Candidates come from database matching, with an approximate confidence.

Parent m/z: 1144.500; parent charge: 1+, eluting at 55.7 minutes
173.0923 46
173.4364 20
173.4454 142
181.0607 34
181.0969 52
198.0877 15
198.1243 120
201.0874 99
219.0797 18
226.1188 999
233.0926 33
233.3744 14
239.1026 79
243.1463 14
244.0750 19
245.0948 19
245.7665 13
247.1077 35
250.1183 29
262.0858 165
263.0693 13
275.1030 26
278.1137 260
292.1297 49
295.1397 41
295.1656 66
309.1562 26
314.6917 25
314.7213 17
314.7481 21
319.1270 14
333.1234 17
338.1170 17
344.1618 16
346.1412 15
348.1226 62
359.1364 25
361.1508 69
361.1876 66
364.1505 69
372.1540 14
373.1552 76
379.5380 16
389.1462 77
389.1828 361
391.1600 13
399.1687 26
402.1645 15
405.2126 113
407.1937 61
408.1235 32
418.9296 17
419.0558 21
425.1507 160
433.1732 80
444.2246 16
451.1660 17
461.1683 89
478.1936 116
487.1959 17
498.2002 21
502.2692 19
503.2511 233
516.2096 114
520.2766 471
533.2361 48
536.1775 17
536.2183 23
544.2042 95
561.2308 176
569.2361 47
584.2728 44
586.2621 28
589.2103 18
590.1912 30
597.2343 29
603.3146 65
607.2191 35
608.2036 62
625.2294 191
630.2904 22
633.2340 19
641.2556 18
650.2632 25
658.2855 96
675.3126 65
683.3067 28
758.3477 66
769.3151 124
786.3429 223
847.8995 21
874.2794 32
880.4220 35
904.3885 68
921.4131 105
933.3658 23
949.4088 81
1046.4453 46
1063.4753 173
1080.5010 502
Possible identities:
1. AEYNM(+15.99)PQYI (prob. 99%)
PTMs: oxidation on M5
Molecular formula: C51H73N11O17S
Explained intensity: 36%
Cleavages seen: 5 of 8
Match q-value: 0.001
Measured neutral mass: 1143.493 Da
Assignments: 173.09 -> a2 | 201.09 -> b2 | 295.17 -> y2 | 364.15 -> b3 | 405.21 -> y3-H2O | 461.17 -> b4-NH3 | 478.19 -> b4 | 502.27 -> y4-H2O | 503.25 -> y4-NH3 | 520.28 -> y4 | 561.23 -> b5-CH4SO | 597.23 -> a5 | 603.31 -> y5-CH4SO | 607.22 -> b5-H2O | 608.20 -> b5-NH3 | 625.23 -> b5 | 658.29 -> b6-CH4SO | 786.34 -> b7-CH4SO | 880.42 -> y7-CH4SO | 949.41 -> b8-CH4SO | 1080.50 -> p-CH4SO

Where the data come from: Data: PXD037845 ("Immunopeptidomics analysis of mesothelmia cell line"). This sample is of Homo sapiens origin. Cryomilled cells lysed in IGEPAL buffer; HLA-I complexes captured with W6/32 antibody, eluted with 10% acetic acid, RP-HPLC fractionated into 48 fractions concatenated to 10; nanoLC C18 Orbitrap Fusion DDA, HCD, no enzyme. Was there a digestion step? No, the peptides were measured without protease treatment. Spectrometer: Orbitrap Fusion.